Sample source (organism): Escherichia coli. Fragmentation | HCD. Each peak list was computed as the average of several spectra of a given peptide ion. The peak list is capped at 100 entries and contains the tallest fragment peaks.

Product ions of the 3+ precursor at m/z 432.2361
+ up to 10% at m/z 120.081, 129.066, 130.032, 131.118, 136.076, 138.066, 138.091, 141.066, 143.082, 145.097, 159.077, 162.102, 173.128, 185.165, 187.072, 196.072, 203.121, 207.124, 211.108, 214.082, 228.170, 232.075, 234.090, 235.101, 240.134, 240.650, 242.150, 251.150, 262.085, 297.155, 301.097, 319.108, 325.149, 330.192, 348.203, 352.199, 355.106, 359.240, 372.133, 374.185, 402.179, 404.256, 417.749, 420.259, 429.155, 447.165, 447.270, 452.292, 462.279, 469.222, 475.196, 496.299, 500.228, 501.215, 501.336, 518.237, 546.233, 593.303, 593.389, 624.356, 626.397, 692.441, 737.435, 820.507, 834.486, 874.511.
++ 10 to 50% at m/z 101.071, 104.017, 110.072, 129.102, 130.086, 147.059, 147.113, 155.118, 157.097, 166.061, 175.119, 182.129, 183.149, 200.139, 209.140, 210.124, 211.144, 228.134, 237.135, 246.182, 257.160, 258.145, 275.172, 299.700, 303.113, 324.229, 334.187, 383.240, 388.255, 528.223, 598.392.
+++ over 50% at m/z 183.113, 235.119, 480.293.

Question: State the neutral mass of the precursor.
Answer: By the relation M = (m/z − 1.00728) × 3, M is 1293.686 Da.

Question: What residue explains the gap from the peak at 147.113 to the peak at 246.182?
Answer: A difference of 99.069 is observed; it matches valine (V), residue mass 99.068.

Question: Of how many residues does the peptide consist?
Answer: 12 residues in total.

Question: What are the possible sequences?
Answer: (+71.04)-VGSC(+57.02)GAVLPHVK
Certainty: near certain

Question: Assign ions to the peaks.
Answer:
Imm-H	110.07
y1-H2O	129.10
y1-NH3	130.09
y1	147.11
a2	200.14
b2-H2O	210.12
b2	228.13
y2-H2O	228.17
y4^2+	240.65
y2	246.18
b3-H2O	297.16
internal PHV	334.19
internal LPH	348.20
y3	383.24
internal VLPH	447.27
y4-H2O	462.28
b4	475.20
y4	480.29
y6	692.44
y8	820.51

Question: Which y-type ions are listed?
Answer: y1, y2, y3, y4, y6 and y8.

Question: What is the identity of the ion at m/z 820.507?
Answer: m/z 820.507 is assigned as y8, that is, the last 8 residues (GAVLPHVK), charge 1+.

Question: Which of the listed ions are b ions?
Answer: b2 and b4.